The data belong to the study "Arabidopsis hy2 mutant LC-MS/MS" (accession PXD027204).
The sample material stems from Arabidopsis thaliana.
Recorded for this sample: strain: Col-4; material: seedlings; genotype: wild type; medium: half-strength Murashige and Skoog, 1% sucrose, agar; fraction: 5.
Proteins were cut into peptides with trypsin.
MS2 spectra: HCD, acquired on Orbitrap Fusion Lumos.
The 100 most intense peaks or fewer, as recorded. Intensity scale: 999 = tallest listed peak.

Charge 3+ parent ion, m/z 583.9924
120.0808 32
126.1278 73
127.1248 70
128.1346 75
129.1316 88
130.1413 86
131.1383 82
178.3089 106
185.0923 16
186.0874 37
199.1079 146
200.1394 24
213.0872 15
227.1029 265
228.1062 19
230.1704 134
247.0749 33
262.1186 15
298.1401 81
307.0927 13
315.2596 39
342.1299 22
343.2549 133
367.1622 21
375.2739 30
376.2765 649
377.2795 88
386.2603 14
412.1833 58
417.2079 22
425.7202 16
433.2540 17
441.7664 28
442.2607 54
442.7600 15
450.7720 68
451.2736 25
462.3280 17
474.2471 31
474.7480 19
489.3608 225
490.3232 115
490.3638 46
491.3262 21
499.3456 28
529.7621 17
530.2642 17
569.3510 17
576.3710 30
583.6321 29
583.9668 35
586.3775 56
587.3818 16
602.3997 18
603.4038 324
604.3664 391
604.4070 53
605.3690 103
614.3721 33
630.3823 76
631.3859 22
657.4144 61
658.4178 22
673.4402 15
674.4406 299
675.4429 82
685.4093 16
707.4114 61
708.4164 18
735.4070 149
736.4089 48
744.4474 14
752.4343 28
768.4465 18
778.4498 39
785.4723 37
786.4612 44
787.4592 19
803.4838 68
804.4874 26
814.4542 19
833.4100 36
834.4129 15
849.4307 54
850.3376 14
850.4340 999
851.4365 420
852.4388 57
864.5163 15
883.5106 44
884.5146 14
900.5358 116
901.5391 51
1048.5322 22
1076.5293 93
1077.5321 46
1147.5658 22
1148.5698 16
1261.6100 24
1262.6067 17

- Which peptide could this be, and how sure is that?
  (tmt)-LFNMDPEANIK(tmt)
Estimated probability: 99%
Alternative assignments: n/a

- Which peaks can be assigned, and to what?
  F immonium (120.08), reporter ion (126.13), reporter ion (127.12), reporter ion (128.13), reporter ion (129.13), reporter ion (130.14), reporter ion (131.14), internal DP-CO (185.09), internal AN (186.09), internal PE-CO (199.11), internal DP (213.09), internal PE (227.10), internal PE iso1 (228.11), cleaved tag (230.17), internal MD (247.07), internal FN (262.12), internal PEA (298.14), a(1)+ (315.26), internal DPE (342.13), b(1)+ (343.25), y(1)+ (376.28), y(1)+ iso1 (377.28), internal PEAN (412.18), y(6)-H2O++ (441.77), y(6)-NH3++ (442.26), y(6)-NH3++ iso1 (442.76), y(6)++ (450.77), y(6)++ iso1 (451.27), a(2)+ (462.33), y(2)+ (489.36), b(2)+ (490.32), y(2)+ iso1 (490.36), b(2)+ iso1 (491.33), a(3)+ (576.37), y(3)-NH3+ (586.38), y(3)-NH3+ iso1 (587.38), y(3)+ (603.40), b(3)+ (604.37), y(3)+ iso1 (604.41), b(3)+ iso1 (605.37), y(4)-NH3+ (657.41), y(4)-NH3+ iso1 (658.42), y(4)+ (674.44), y(4)+ iso1 (675.44), a(4)+ (707.41), a(4)+ iso1 (708.42), b(4)+ (735.41), b(4)+ iso1 (736.41), y(5)-H2O+ (785.47), y(5)-NH3+ (786.46), y(5)-NH3+ iso1 (787.46), y(5)+ (803.48), y(5)+ iso1 (804.49), b(5)-NH3+ (833.41), b(5)-NH3+ iso1 (834.41), b(5)+ (850.43), b(5)+ iso1 (851.44), b(5)+ iso2 (852.44), y(6)-NH3+ (883.51), y(6)-NH3+ iso1 (884.51), y(6)+ (900.54), y(6)+ iso1 (901.54), a(7)+ (1048.53), b(7)+ (1076.53), b(7)+ iso1 (1077.53), b(8)+ (1147.57), b(8)+ iso1 (1148.57), b(9)+ (1261.61), b(9)+ iso1 (1262.61)

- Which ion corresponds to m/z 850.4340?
  The ion b(5)+ accounts for m/z 850.4340: the first 5 residues (LFNMD), charge 1+.

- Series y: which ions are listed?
  y1, y2, y3, y4, y5 and y6.

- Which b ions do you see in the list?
  b1, b2, b3, b4, b5, b7, b8 and b9.